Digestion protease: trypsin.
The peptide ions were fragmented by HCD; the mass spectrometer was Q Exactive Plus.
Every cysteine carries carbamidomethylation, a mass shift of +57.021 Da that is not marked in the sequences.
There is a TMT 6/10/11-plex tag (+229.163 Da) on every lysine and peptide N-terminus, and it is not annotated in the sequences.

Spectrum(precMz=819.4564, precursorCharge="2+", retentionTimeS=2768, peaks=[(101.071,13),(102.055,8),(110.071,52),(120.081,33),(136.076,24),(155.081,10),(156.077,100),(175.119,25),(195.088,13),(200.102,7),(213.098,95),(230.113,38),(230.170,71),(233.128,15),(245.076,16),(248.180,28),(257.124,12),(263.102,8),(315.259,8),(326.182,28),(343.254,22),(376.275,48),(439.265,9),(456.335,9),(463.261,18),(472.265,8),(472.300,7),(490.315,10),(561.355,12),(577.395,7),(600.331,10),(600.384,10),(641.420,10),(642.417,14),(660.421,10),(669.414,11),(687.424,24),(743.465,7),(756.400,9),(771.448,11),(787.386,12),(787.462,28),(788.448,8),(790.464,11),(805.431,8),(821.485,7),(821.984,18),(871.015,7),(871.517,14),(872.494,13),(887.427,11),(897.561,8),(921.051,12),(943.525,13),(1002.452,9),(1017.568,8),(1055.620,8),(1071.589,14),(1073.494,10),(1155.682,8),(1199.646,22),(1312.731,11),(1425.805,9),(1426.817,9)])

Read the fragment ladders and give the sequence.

The precursor appears at m/z 819.4564 with charge 2+; its neutral mass is 1636.898 Da.

With water plus a proton (19.018) as the starting point, the y ladder from the C-terminus reads:
y1 156.077: +137.059 = H
y2 213.098: +57.021 = G
y3 326.182: +113.084 = L/I
y4 439.265: +113.083 = L/I
From the last y ion to the whole peptide (MH+): 1198.64 = an unresolved gap

The b ladder begins at 1.007 (a proton) and is read from the N-terminus:
b1 343.254: +342.247 = L/I with the terminal +229.16
b2 456.335: +113.081 = L/I
b(n) 771.448: +315.113 = a mass that would fit E + W
b(n) 872.494: +101.046 = T
b(n) 943.525: +71.031 = A
b(n) 1071.589: +128.064 = Q
b(n) 1199.646: +128.057 = Q
b(n) 1312.731: +113.085 = L/I
b(n) 1425.805: +113.074 = L/I
From the last b ion to the whole peptide (MH+, less water): 194.09 = a mass that would fit G + H, or P + P

From these steps alone: LL[315.113 Da]TAQQLLGH. Mass does not tell L from I, so L stands for either.

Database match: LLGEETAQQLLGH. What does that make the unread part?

Gap 315.113 -> GEE (315.107)
Its calculated mass is 1636.899 Da, and the precursor gives 1636.898.

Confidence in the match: 99%
Ion assignments: 156.077 y1, 213.098 y2, 230.170 tag ion, 110.071 imm. H, 326.182 y3, 1199.646 b9, 343.254 b1, 1071.589 b8, 101.071 imm. Q, 872.494 b6, 195.088 y2-H2O, 943.525 b7, 1312.731 b10, 771.448 b5, 456.335 b2, 439.265 y4, 1426.817 b11 M+1, 1425.805 b11, 315.259 a1, 102.055 imm. E